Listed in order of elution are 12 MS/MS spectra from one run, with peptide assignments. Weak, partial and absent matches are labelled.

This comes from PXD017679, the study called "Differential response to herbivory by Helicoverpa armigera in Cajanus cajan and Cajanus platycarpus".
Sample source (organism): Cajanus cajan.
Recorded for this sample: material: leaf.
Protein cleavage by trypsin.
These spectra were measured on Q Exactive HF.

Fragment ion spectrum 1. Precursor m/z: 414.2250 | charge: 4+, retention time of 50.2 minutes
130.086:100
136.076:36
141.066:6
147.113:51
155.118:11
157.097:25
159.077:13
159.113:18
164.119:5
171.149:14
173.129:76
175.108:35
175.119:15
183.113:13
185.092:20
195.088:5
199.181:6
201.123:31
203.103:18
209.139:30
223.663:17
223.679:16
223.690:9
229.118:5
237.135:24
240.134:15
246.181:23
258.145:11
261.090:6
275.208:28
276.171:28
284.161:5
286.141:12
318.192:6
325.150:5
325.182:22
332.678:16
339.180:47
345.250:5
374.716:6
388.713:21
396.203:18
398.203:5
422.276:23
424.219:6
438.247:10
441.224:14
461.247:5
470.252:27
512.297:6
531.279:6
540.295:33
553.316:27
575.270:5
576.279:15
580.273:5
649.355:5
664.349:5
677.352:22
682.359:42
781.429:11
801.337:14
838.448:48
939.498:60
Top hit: HVVFGHVIDGMDVVK via the M+2 peak
ID confidence: 0.90
Bond coverage: 9 of 14 | Protein match: Peptidyl-prolyl cis-trans isomerase (KK1_010980, A0A151TXG5) | Order not fixed by the main ion series: H1-V2, V3-G5, I8-G10
Fragment annotation: y1-NH3 130.086; y3++ 173.129; y1 147.113; b6++ 339.180; b5 540.295; a2 209.139; b2 237.135; y2 246.181; b6 677.352; b7++ 388.713; internal VFGH 441.224; internal IDG 286.141; b3-H2O 318.192; a5 512.297; b10++ 531.279; a6 649.355; y3 345.250; b11+++ 398.203

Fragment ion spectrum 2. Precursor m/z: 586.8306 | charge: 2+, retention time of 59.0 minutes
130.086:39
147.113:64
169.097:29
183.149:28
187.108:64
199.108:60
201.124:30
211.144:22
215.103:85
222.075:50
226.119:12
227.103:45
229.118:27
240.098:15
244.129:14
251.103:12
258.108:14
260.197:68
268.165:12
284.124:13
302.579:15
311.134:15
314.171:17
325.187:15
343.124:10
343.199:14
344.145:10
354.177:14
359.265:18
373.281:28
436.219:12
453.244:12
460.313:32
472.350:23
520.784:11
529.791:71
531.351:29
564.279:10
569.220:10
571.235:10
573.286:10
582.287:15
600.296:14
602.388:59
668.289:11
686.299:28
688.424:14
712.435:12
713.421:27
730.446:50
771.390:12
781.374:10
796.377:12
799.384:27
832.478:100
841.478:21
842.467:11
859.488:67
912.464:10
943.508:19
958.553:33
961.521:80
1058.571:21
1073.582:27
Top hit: LPEGSSEVLLK via the M+1 peak
ID confidence: 0.90
Bond coverage: 8 of 10 | Protein match: NADP-dependent oxidoreductase P1 (KK1_037410, A0A151RFT6) | Order not fixed by the main ion series: G4-S5, S6-E7
Fragment annotation: y8 832.478; y9 961.521; y10++ 529.791; y2 260.197; y1 147.113; y1-NH3 130.086; y3 373.281; a2 183.149; b8 799.384; y4 472.350; b2 211.144; y10 1058.571; y9-H2O 943.508; y6 688.424; internal PEG 284.124; a8 771.390; y10-H2O++ 520.784; b8-H2O 781.374; b9 912.464

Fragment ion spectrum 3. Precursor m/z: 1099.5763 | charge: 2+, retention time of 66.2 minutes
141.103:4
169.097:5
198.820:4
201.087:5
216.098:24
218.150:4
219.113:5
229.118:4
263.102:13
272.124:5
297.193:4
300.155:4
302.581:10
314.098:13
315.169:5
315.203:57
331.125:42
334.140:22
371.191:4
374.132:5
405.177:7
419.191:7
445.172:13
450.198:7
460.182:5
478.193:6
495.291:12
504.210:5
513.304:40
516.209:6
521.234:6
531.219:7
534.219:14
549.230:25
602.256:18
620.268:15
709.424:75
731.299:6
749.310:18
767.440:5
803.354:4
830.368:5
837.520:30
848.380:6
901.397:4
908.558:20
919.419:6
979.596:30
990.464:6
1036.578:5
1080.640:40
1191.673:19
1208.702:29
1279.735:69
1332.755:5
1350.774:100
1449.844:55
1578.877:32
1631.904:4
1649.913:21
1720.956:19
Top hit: unassigned

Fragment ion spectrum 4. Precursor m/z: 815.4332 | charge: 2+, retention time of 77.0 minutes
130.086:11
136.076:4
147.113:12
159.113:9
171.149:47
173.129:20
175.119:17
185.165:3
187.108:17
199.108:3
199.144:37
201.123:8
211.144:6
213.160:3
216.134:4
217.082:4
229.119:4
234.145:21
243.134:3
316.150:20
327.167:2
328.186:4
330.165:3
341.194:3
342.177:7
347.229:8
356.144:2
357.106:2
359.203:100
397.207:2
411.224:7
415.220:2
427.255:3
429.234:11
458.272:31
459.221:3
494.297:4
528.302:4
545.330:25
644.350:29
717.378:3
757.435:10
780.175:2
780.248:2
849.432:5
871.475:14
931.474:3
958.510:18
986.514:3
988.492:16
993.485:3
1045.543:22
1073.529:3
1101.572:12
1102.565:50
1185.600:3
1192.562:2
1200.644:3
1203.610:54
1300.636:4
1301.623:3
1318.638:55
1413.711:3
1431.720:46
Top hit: SVEIVIGDVGDPTTVK via the M+1 peak
ID confidence: 0.90
Bond coverage: 10 of 15 | Protein match: Uncharacterized protein ycf39 (KK1_000005, A0A151SG86) | Order not fixed by the main ion series: S1-V2, D8-V9, G10-D11, P12-T13, T14-V15
Fragment annotation: y5 545.330; b3 316.150; b2 187.108; y10 988.492; y11 1101.572; y1 147.113; b4 429.234; y1-NH3 130.086; a2 159.113; y3 347.229; b4-H2O 411.224; b5 528.302; y12 1200.644; y7 717.378; y9 931.474

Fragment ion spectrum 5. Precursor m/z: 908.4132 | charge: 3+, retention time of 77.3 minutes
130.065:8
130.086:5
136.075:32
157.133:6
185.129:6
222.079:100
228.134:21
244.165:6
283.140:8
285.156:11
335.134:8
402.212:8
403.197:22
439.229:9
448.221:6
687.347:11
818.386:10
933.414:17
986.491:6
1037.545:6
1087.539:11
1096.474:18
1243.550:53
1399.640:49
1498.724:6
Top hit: LNGYIVSDC[Carbamidomethyl]DSVGVFYDNQHYTR via the M+1 peak
ID confidence: 0.90
Bond coverage: 10 of 22 | Protein match: Beta-D-xylosidase 1 (KK1_031084, A0A151RXL7) | Order not fixed by the main ion series: L1-N2, I5-S11, G13-V14, N18-H20, Y21-R23
Fragment annotation: y9 1243.550; y11 1399.640; imm Y 136.075; b2 228.134; y8 1096.474; y7 933.414; b3 285.156; y6 818.386; y3 439.229; internal NGY 335.134; b4 448.221; y12 1498.724

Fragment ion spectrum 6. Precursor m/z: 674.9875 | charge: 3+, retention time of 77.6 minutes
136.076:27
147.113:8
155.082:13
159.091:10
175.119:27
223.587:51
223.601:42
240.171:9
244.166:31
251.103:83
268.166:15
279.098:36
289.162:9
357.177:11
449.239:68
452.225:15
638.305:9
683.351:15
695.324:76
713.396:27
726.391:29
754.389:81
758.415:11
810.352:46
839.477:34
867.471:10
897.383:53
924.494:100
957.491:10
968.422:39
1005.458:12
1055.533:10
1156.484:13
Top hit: RYLYSAIGMASN[Deamidated]GWYNR
ID confidence: 0.99
Precursor error: -0.5 ppm | Bond coverage: 12 of 16 | Protein match: PsbP C-terminal domain-containing protein (KK1_019505, A0A151TCV4) | Order not fixed by the main ion series: R1-S5
Fragment annotation: b8 924.494; internal YS 251.103; b6 754.389; y5 695.324; y7 897.383; y6 810.352; y8 968.422; a7 839.477; a6 726.391; imm Y 136.076; y1 175.119; y3 452.225; b5 683.351; y10 1156.484; imm W 159.091; b9 1055.533; b7 867.471; y2 289.162; y4 638.305

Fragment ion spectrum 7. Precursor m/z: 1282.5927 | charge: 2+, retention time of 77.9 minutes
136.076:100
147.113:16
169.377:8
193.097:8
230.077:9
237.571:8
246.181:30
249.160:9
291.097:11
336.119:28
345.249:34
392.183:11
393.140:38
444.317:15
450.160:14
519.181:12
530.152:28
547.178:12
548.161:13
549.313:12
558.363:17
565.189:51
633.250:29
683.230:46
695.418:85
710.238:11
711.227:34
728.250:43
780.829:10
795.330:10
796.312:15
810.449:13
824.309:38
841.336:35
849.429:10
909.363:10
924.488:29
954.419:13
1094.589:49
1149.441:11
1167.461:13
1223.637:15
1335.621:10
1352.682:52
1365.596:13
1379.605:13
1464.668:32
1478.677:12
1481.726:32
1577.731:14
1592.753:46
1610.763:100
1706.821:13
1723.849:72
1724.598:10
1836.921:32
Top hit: N[Deamidated]GYNDYLIEEEEGINDHNVVVK
ID confidence: 0.98
Precursor error: -0.2 ppm | Bond coverage: 18 of 21 | Protein match: H(+)-exporting diphosphatase (KK1_003589, A0A151SRF3) | Order not fixed by the main ion series: N1-Y3, G13-I14
Fragment annotation: y14 1610.763; imm Y 136.076; y6 695.418; y15 1723.849; y12 1352.682; b5 565.189; y10 1094.589; y14-H2O 1592.753; b6 728.250; internal YND 393.140; b7-NH3 824.309; b7 841.336; b6-NH3 711.227; y3 345.249; y16 1836.921; y13 1481.726; y2 246.181; y8 924.488; b3 336.119; y5 558.363; y1 147.113; y4 444.317; y11 1223.637; b4 450.160; y7 810.449; b5-NH3 548.161; b8 954.419; y15-NH3 1706.821; b5-H2O 547.178; internal DYL 392.183; b6-H2O 710.238; internal ND 230.077

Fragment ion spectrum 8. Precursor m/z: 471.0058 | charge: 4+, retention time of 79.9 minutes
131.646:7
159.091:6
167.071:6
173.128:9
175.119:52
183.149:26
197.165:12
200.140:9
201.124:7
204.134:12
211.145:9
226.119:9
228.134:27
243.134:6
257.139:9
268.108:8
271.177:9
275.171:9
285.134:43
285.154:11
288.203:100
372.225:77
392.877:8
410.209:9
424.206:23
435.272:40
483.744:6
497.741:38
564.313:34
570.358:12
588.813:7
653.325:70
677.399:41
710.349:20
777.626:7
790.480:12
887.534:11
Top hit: FHDKESLHPLLEFLR
ID confidence: 0.99
Precursor error: -0.2 ppm | Bond coverage: 8 of 14 | Protein match: Sucrose synthase (KK1_004072, A0A151SSH8) | Order not fixed by the main ion series: F1-H2, D3-H8
Fragment annotation: y2 288.203; y1 175.119; b2 285.134; y5 677.399; y3 435.272; b8++ 497.741; y4 564.313; internal PL-CO 183.149; y6 790.480; y7 887.534; a2 257.139; internal SL-CO 173.128; y2-NH3 271.177; internal PL 211.145; internal SL 201.124; internal LE 243.134

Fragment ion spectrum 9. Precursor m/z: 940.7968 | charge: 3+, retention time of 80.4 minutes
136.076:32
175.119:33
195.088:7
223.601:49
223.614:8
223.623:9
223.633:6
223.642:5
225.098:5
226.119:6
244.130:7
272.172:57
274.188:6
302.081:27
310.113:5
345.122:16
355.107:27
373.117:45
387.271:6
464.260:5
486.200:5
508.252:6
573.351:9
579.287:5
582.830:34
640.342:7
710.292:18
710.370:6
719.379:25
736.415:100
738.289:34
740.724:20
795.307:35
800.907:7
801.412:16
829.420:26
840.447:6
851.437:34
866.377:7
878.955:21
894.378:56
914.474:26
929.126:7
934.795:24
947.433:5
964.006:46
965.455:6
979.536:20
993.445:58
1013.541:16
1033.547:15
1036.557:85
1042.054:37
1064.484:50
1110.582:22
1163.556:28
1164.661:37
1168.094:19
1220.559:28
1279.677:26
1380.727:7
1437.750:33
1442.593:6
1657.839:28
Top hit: C[Pyro-carbamidomethyl]GTALDHGVVAVGYGTDKGKDYWIVR
ID confidence: 0.70
Fragment annotation: y5 736.415; y8 1036.557; b10 993.445; b9 894.378; b11 1064.484; y17++ 964.006; b4 373.117; y19++ 1042.054; y9 1164.661; b8 795.307; b7 738.289; y6 851.437; y9++ 582.830; y12 1437.750; y1 175.119; imm Y 136.076; y14 1657.839; b12 1163.556; b4-H2O 355.107; b3 302.081; y16++ 914.474; y10 1279.677; y14++ 829.420; y12++ 719.379; precursor-H2O+++ 934.795; y20++ 1110.582; y15++ 878.955; y7 979.536; y21++ 1168.094; a7 710.292; y18++ 1013.541; a4 345.122; y19-NH3++ 1033.547; y4 573.351; a9 866.377; y13++ 800.907; internal DK 244.130; y11 1380.727; internal HG 195.088; y10++ 640.342; y12-H2O++ 710.370; y2 274.188; y3 387.271; a10 965.455; b5 486.200; internal DHG 310.113

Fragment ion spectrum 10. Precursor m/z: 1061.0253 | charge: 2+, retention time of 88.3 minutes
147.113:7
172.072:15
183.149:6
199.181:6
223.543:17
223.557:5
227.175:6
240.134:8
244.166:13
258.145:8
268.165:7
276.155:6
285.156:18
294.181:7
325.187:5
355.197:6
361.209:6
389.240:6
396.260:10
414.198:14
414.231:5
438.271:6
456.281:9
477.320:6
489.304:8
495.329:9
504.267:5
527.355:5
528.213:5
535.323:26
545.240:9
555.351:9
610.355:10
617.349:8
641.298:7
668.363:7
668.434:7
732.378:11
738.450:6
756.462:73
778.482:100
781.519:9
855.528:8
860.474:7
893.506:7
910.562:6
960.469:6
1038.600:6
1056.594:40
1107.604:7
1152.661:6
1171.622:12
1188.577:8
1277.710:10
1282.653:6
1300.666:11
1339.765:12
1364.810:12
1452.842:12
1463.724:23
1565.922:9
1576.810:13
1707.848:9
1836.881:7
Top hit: NGIEMLYEDPVKDIDIEK
ID confidence: 0.99
Precursor error: +0.6 ppm | Bond coverage: 15 of 17 | Protein match: monodehydroascorbate reductase (NADH) (KK1_014061, A0A151SV13) | Order not fixed by the main ion series: N1-G2, P10-V11
Fragment annotation: y9 1056.594; y12 1463.724; b3 285.156; b2 172.072; b4 414.198; y13 1576.810; y10 1171.622; y6 732.378; y11 1300.666; internal VKDI 456.281; y14 1707.848; b5 545.240; y5 617.349; y2-H2O 258.145; y15 1836.881; y7 860.474; y1 147.113; b6-NH3 641.298; internal PVKDID 668.363; y2 276.155; y3 389.240; y11-H2O 1282.653; y4 504.267; b5-NH3 528.213

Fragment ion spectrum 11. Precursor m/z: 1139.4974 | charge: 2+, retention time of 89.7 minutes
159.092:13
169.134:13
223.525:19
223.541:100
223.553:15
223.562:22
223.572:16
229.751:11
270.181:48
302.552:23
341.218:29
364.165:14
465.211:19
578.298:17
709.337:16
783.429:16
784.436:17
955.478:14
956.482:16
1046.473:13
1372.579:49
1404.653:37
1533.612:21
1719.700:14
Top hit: GVIAMSWC[Carbamidomethyl]PNDSSYMLTC[Carbamidomethyl]GK via the M+1 peak
ID confidence: 0.90
Bond coverage: 8 of 19 | Protein match: Protein transport protein SEC31 (KK1_021583, A0A151TLT5) | Order not fixed by the main ion series: G1-I3, M5-C8, P9-D11, S12-Y14, C18-K20
Fragment annotation: y12 1372.579; b3 270.181; b4 341.218; y4 465.211; y5 578.298; y6 709.337; y3 364.165; y9 1046.473; imm W 159.092

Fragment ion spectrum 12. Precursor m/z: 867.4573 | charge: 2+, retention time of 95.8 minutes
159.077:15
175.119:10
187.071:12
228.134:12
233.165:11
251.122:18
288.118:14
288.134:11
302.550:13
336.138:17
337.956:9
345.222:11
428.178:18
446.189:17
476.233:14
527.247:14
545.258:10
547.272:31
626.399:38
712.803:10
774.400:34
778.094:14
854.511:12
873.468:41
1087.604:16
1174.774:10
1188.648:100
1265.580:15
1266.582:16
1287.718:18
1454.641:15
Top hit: TGESAVTTIVNLAEEAK via the M+1 peak
ID confidence: 0.99
Bond coverage: 9 of 16 | Protein match: Mitochondrial substrate carrier family protein B (KK1_002577, A0A151SNL4) | Order not fixed by the main ion series: T1-G2, S4-A5, T8-I9, N11-L12, E14-K17
Fragment annotation: y11 1188.648; y8 873.468; y7 774.400; y5 547.272; y12 1287.718; b5-H2O 428.178; b5 446.189; y10 1087.604; b2 159.077; b3 288.118; y4 476.233; b6-H2O 527.247; internal NL 228.134; internal GE 187.071; b6 545.258